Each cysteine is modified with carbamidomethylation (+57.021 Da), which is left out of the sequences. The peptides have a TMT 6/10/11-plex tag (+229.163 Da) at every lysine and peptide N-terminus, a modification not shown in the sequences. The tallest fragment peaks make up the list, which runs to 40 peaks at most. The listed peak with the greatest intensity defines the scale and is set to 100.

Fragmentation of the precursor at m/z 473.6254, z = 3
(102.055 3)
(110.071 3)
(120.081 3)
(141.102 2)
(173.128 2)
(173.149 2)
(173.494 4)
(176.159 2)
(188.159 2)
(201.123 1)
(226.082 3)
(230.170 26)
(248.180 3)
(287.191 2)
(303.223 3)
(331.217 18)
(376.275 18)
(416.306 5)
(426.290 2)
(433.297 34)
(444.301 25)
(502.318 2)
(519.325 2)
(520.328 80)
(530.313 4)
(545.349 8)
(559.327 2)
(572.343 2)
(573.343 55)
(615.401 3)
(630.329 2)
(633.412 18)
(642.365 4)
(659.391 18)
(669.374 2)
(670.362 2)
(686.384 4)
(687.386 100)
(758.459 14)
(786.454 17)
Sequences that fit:
#1 TLENVLSGK	99%
Modified residues: only the fixed ones; Chemical formula: C57[13C]8H113N13[15N]2O19; Calculated mass: 1417.8546 Da; Precursor error: -0.2 ppm; Explained intensity: 91%; Backbone bonds with an ion: 8 of 8; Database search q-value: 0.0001; Observed mass: 1417.854 Da
Identified fragments: 376.28 (y1), 433.30 (y2), 520.33 (y3), 633.41 (y4), 331.22 (b1), 444.30 (b2), 573.34 (b3), 687.39 (b4), 786.45 (b5), 502.32 (y3-H2O), 615.40 (y4-H2O), 426.29 (b2-H2O), 669.37 (b4-H2O), 670.36 (b4-NH3), 303.22 (a1), 416.31 (a2), 545.35 (a3), 659.39 (a4), 758.46 (a5), 173.13 (internal LS-CO), 201.12 (internal LS), 102.06 (E immonium), 230.17 (tag ion)

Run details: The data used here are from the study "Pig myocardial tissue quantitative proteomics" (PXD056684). Sample: Sus scrofa domesticus. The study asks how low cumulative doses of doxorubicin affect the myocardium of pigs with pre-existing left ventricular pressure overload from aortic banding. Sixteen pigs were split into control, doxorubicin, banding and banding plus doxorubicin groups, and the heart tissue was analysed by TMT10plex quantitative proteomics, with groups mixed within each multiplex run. Experimental condition: strain: Large White; material: myocardial tissue. For digestion, trypsin was used. Instrument: Orbitrap Fusion (fragmentation by HCD).